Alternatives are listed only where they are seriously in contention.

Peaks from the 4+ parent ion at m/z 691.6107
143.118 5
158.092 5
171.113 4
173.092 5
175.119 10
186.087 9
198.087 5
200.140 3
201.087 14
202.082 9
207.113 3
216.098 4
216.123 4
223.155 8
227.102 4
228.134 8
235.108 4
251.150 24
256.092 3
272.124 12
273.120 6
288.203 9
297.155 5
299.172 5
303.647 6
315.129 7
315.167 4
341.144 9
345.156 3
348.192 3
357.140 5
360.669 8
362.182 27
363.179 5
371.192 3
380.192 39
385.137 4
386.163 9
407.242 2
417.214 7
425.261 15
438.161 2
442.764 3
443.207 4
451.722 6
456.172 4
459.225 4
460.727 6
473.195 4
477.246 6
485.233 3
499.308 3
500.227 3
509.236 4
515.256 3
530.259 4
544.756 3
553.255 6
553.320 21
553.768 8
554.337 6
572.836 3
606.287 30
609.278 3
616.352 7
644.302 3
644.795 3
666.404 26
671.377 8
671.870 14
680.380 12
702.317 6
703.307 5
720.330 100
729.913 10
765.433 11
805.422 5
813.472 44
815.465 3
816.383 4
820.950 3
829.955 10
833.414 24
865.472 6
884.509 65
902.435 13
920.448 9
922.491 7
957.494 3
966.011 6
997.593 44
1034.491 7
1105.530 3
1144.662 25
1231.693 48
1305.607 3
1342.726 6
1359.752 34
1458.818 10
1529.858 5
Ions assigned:
| m/z | ion |
|---|---|
| 175.119 | y1 |
| 288.203 | y2 |
| 425.261 | y3 |
| 553.320 | y4 |
| 666.404 | y5 |
| 813.472 | y6 |
| 407.242 | y6++ |
| 884.509 | y7 |
| 997.593 | y8 |
| 1144.662 | y9 |
| 572.836 | y9++ |
| 1231.693 | y10 |
| 616.352 | y10++ |
| 1359.752 | y11 |
| 680.380 | y11++ |
| 1458.818 | y12 |
| 729.913 | y12++ |
| 1529.858 | y13 |
| 765.433 | y13++ |
| 829.955 | y14++ |
| 865.472 | y15++ |
| 922.491 | y16++ |
| 966.011 | y17++ |
| 251.150 | b2 |
| 380.192 | b3 |
| 477.246 | b4 |
| 606.287 | b5 |
| 303.647 | b5++ |
| 720.330 | b6 |
| 360.669 | b6++ |
| 833.414 | b7 |
| 417.214 | b7++ |
| 920.448 | b8 |
| 460.727 | b8++ |
| 1034.491 | b9 |
| 1105.530 | b10 |
| 1305.607 | b12 |
| 158.092 | y1-NH3 |
| 1342.726 | y11-NH3 |
| 671.377 | y11-H2O++ |
| 671.870 | y11-NH3++ |
| 820.950 | y14-H2O++ |
| 957.494 | y17-NH3++ |
| 362.182 | b3-H2O |
| 702.317 | b6-H2O |
| 703.307 | b6-NH3 |
| 816.383 | b7-NH3 |
| 902.435 | b8-H2O |
| 451.722 | b8-H2O++ |
| 509.236 | b9-NH3++ |
| 544.756 | b10-NH3++ |
| 609.278 | b11-NH3++ |
| 644.302 | b12-H2O++ |
| 644.795 | b12-NH3++ |
| 223.155 | a2 |
| 805.422 | a7 |
| 143.118 | internal AV-CO |
| 171.113 | internal AV |
| 173.092 | internal AE-CO |
| 186.087 | internal NA |
| 198.087 | internal QS-H2O |
| 200.140 | internal NL-CO |
| 201.087 | internal AE |
| 202.082 | internal SN |
| 207.113 | internal SF-CO |
| 216.098 | internal QS |
| 227.102 | internal EP |
| 228.134 | internal NL |
| 235.108 | internal SF |
| 272.124 | internal AEA |
| 273.120 | internal SNA |
| 297.155 | internal NLS-H2O |
| 299.172 | internal AVQ |
| 315.129 | internal NAE |
| 315.167 | internal NLS |
| 341.144 | internal PEN |
| 348.192 | internal SFL |
| 371.192 | internal AEAV |
Suggested sequence: HLEPENLSNAEAVQSFLAFIQHLR 99%
Molecular formula: C124H191N35O37 | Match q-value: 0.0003 | Protein match: Microsomal triglyceride transfer protein large subunit (Mttp, D4A1W8) | Position in protein: 314-337 | Protein's organism: Rattus norvegicus | Observed mass: 2762.414 Da

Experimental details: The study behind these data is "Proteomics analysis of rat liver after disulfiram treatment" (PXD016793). This one is from Rattus norvegicus. Proteolytic enzyme: trypsin. Spectra were recorded on Q Exactive using HCD fragmentation.